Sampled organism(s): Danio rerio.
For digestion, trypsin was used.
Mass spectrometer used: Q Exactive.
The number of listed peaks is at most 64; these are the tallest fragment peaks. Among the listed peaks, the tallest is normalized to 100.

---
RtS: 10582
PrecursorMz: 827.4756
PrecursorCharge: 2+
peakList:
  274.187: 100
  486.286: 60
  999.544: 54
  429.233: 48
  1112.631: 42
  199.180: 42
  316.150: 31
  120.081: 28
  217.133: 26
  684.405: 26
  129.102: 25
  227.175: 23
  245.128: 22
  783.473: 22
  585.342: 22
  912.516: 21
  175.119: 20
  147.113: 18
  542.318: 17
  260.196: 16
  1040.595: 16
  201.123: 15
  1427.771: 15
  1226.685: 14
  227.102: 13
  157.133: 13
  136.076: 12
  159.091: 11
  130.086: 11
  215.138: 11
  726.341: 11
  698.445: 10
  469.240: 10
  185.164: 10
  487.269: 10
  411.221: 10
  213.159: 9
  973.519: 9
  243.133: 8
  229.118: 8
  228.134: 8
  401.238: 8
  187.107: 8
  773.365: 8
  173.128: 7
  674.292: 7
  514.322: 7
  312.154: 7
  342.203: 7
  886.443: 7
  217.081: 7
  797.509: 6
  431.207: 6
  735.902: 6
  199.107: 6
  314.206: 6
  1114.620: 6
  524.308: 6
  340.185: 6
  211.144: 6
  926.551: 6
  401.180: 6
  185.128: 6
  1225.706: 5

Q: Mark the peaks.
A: 175.119 y1, 274.187 y2, 684.405 y6, 783.473 y7, 912.516 y8, 999.544 y9, 1112.631 y10, 1225.706 y11, 1427.771 y13, 227.175 b2, 314.206 b3, 429.233 b4, 542.318 b5, 469.240 y4-NH3, 411.221 b4-H2O, 524.308 b5-H2O, 199.180 a2, 401.238 a4, 514.322 a5, 173.128 int. IS-CO, 201.123 int. IS, 217.081 int. SE, 229.118 int. DI, 312.154 int. VPD, 316.150 int. ISD, 342.203 int. DIL

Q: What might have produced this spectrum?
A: LISDILSEVVVPDVR
Assignment confidence: 99%

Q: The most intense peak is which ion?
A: The peak at m/z 274.187 is assigned to y2, which represents the last 2 residues (VR), charge 1+.

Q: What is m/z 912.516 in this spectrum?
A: At m/z 912.516 the ion is y8, which denotes the last 8 residues (EVVVPDVR), charge 1+.

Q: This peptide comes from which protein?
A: SWI/SNF-related matrix-associated actin-dependent regulator of chromatin subfamily E member 1 (smarce1, A0A8M2BB53), residues 206 to 220.

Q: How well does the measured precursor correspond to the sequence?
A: Expected m/z 827.4747; deviation +1.1 ppm.